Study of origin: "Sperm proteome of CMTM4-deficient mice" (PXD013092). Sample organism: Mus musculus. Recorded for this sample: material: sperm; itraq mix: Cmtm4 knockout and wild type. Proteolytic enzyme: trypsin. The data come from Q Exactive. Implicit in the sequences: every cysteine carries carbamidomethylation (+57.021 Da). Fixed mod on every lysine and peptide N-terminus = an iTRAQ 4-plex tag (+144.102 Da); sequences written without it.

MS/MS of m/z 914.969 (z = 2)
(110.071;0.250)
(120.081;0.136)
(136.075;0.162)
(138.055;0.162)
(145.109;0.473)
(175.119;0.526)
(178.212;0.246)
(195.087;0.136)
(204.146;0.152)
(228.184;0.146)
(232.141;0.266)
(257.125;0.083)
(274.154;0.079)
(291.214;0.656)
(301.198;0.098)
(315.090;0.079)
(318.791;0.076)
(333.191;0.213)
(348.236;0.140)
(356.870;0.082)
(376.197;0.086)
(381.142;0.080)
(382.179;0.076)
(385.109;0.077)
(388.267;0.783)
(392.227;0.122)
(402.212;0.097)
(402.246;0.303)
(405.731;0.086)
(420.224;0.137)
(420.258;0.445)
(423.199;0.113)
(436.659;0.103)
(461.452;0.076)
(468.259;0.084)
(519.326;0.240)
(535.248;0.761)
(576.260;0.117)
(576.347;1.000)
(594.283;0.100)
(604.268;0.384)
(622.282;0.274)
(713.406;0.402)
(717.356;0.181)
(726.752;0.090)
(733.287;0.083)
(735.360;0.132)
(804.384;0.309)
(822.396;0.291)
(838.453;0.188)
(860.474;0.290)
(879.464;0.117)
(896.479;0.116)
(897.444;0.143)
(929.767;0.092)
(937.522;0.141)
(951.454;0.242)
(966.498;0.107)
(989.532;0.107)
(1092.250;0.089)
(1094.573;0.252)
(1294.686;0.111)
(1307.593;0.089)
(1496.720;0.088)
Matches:
#1 STSDSISFFHGVEK (very high)
Mods: only the fixed ones; Molecular formula: C76[13C]6H125N19[15N]2O26; Calculated monoisotopic mass: 1827.9247 Da; Intensity explained: 65%; Bonds covered: 13 of 13; Taxon: Mus musculus; Measured neutral mass: 1827.923 Da
Peak labels: 110.071 (Imm-H), 120.081 (Imm-F), 145.109 (intact tag), 195.087 (internal-HG), 204.146 (a1), 232.141 (b1), 291.214 (y1), 333.191 (b2), 382.179 (internal-SFF), 392.227 (a3), 402.212 (b3-H2O), 402.246 (y2-H2O), 420.224 (b3), 420.258 (y2), 423.199 (internal-HGVE), 519.326 (y3), 535.248 (b4), 576.347 (y4), 594.283 (a5), 604.268 (b5-H2O), 622.282 (b5), 713.406 (y5), 717.356 (b6-H2O), 735.360 (b6), 804.384 (b7-H2O), 822.396 (b7), 860.474 (y6), 951.454 (b8-H2O), 989.532 (y7-H2O), 1094.573 (y8), 1294.686 (y10)